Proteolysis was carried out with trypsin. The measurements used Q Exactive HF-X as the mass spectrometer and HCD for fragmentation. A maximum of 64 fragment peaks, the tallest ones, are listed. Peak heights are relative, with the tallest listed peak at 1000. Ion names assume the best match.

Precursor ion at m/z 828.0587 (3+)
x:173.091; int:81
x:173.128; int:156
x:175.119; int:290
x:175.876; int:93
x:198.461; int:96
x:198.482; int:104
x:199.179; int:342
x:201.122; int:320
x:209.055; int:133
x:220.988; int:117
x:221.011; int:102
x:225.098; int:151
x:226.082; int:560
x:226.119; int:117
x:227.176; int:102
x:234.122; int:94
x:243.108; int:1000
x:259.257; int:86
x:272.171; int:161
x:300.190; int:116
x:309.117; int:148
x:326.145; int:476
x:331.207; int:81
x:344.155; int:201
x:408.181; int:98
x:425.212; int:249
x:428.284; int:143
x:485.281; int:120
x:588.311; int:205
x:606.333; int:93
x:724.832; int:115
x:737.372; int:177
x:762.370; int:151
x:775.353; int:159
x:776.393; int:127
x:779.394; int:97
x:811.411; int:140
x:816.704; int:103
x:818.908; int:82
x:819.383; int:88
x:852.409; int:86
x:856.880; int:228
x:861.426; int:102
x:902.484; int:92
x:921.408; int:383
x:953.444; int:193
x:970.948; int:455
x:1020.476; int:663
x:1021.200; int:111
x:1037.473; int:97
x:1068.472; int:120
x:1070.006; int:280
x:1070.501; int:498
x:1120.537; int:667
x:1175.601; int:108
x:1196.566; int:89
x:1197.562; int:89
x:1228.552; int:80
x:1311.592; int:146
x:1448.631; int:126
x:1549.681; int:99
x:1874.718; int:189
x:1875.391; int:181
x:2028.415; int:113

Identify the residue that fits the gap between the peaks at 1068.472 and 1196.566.
The difference is 128.094, which corresponds to lysine (K), residue mass 128.095.

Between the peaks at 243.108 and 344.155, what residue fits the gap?
A gap of 101.047 fits threonine (T), residue mass 101.048.

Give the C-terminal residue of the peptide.
Arginine, written R.

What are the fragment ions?
243.108 b2
1120.537 y19++
1020.476 y17++
226.082 b2-NH3
1070.501 y18++ 13C
326.145 b3-H2O
970.948 y16++
921.408 y15++
201.122 TV internal
175.119 y1
1070.006 y18++
425.212 b4-H2O
856.880 y14++
344.155 b3
953.444 y8
737.372 y6
775.353 y13++
173.128 TV-CO internal
225.098 b2-H2O
1311.592 y11
1448.631 y12
1068.472 y9
300.190 TVV internal
724.832 y12++
1549.681 y13
606.333 y5
1197.562 y10 13C
1196.566 y10
852.409 y7
331.207 y3

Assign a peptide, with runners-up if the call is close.
NQTVVVEYTHDKDTDMFQVGR
Reliability: 0.99

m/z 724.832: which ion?
m/z 724.832 is identified as y12++, representing the last 12 residues (HDKDTDMFQVGR), charge 2+.

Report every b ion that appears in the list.
b2 and b3.

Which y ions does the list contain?
y1, y3, y5, y6, y7, y8, y9, y10, y11, y12, y13, y14, y15, y16, y17, y18 and y19.